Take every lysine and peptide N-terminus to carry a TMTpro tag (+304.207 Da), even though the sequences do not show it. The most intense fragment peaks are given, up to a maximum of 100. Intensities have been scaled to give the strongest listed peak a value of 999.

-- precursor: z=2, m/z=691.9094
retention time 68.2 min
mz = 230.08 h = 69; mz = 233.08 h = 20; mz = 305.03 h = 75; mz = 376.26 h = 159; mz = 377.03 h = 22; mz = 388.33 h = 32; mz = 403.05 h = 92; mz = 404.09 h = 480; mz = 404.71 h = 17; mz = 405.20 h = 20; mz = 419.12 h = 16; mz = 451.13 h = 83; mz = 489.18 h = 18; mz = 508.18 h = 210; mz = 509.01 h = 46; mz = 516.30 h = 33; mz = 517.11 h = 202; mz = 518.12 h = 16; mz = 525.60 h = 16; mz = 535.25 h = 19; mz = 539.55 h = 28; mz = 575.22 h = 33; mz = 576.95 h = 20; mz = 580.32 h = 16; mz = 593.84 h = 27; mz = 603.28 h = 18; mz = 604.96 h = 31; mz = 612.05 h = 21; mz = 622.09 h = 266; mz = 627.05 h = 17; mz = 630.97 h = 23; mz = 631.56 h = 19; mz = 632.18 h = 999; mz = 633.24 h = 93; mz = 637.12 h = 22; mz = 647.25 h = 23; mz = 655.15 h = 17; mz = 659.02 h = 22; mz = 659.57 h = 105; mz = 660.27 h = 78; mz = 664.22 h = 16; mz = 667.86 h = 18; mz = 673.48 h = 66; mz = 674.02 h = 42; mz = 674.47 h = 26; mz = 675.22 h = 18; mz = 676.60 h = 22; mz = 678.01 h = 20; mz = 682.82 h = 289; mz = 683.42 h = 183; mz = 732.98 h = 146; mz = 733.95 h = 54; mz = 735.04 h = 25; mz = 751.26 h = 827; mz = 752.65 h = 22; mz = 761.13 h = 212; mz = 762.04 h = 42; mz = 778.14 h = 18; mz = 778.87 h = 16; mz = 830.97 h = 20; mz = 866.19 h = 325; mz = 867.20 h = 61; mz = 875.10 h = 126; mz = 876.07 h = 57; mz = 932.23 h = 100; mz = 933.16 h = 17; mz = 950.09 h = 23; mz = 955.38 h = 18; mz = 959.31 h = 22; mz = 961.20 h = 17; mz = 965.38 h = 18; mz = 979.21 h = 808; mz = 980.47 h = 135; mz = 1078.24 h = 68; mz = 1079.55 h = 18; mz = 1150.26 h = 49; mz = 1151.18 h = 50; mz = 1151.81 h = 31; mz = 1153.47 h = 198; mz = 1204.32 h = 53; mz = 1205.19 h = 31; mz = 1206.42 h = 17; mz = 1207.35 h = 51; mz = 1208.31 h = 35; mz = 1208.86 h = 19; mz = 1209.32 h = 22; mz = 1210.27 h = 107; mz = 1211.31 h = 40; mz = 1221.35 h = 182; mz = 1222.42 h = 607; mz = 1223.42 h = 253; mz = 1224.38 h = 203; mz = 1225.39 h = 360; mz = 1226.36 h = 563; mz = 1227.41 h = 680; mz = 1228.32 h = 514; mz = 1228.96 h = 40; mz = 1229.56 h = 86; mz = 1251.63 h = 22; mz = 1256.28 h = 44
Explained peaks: 451.13 y1 | 508.18 y2 | 622.09 y3 | 751.26 y4 | 866.19 y5 | 979.21 y6 | 404.09 b1 | 517.11 b2 | 632.18 b3 | 761.13 b4 | 875.10 b5 | 932.23 b6 | 376.26 y4²⁺ or a1 | 682.82 prec-H2O²⁺ | 509.01 y2 isotope | 518.12 b2 isotope | 633.24 b3 isotope | 762.04 b4 isotope | 867.20 y5 isotope | 876.07 b5 isotope | 933.16 b6 isotope
Rank 1: VLDQ[+0.9840]NGK [90%]; else VLDQN[+0.9840]GK [5%]
The peaks do not settle the modification site.
PTMs: deamidation on Q4
Chemical formula: C48[13C]14H105N11[15N]4O19
Mass error: -1.4 ppm
Explained intensity: 46%
Neutral mass: 1381.804 Da
Residues whose order the peaks leave open: none

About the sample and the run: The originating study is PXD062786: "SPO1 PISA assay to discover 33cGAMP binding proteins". The sample originates from Bacillus phage SPO1. The study asks which proteins in Bacillus phage SPO1-infected cell lysate bind the bacterial immune signal 3′3′-cGAMP, as part of discovering the anti-CBASS protein Acb4. Lysates were incubated with buffer, 3′3′-cGAMP or 3′3′-cGG, heated across a temperature gradient, and the soluble proteins were compared by TMT-multiplexed proteome integral solubility alteration (PISA) proteomics. Enzyme: trypsin. MS/MS on Orbitrap Eclipse, fragmentation by CID. Fragment masses are of low resolution, good to about 0.5 m/z.